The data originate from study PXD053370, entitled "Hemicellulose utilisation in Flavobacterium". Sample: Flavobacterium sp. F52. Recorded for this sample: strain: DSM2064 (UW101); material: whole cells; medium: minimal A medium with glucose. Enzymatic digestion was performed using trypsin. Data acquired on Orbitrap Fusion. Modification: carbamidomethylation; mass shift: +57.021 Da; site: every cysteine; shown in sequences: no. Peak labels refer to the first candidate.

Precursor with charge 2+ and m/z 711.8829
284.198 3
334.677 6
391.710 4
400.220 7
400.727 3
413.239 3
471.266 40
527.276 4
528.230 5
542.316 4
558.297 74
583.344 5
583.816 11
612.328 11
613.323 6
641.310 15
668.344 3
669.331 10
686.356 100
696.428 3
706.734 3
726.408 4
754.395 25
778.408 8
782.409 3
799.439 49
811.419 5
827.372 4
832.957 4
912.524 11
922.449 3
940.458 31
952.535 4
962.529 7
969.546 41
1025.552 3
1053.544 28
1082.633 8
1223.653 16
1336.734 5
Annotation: y(6) (778.408) | y(8) (962.529)
Putative IDs:
* VTLM(+15.99)AILEDVFR: low, 60%
Measured neutral mass: 1421.751 Da